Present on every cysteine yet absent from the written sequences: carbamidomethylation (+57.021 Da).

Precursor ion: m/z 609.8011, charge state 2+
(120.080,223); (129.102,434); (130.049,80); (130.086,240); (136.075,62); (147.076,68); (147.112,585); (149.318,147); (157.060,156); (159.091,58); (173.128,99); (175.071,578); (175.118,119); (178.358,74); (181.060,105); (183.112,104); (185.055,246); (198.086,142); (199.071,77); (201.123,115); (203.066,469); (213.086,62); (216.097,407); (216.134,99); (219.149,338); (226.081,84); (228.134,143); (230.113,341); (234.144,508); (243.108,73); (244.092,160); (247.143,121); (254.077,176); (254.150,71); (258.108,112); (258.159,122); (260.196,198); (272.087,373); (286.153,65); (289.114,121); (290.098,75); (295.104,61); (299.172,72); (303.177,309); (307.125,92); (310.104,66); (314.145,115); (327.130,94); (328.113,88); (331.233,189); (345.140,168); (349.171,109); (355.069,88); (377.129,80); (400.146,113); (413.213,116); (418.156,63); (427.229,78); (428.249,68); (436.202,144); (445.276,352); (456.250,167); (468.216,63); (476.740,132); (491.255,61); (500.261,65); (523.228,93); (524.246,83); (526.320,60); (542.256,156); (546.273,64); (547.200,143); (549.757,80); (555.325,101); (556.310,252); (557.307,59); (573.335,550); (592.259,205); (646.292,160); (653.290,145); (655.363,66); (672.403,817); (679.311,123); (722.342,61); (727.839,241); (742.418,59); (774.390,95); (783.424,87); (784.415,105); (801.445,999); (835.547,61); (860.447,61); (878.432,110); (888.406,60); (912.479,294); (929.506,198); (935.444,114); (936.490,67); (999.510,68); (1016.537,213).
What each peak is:
y(7) 801.445
y(6) 672.403
y(1) 147.112
a(2) 175.071
y(5) 573.335
b(2) 203.066
y(1)-H2O 129.102
internal SQ 216.097
b(3)-H2O 272.087
y(4) 445.276
internal QE-CO 230.113
y(8)-NH3 912.479
y(5)-NH3 556.310
b(2)-H2O 185.055
y(1)-NH3 130.086
y(9) 1016.537
y(8) 929.506
y(2) 260.196
y(3) 331.233
internal SQE 345.140
y(8)-H2O++ 456.250
internal VQ 228.134
b(5) 547.200
internal SQ-H2O 198.086
internal VQNA 413.213
internal QNA 314.145
b(4)-H2O 400.146
internal QE 258.108
y(7)-NH3 784.415
internal SQE-H2O 327.130
internal QNAI 427.229
b(3) 290.098
internal QN 243.108
internal NAI 299.172
y(9)-NH3 999.510
y(4)-NH3 428.249
y(9)-NH3++ 500.261
b(4) 418.156
Best match: DSSQEVQNAIK, very strong, 99%
Chemical formula: C49H83N15O21 | Calculated mass: 1217.5888 Da | Precursor mass error: -0.9 ppm | Cleavages seen: 9 of 10 | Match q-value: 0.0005 | Peptide ends: one end was not made by the enzyme

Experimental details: The sample was sourced from Arabidopsis thaliana. The sample: material: whole seedlings; time: 11 days old. Enzyme used for proteolysis: trypsin. Fragment spectra were generated by HCD and measured on Orbitrap Fusion Lumos.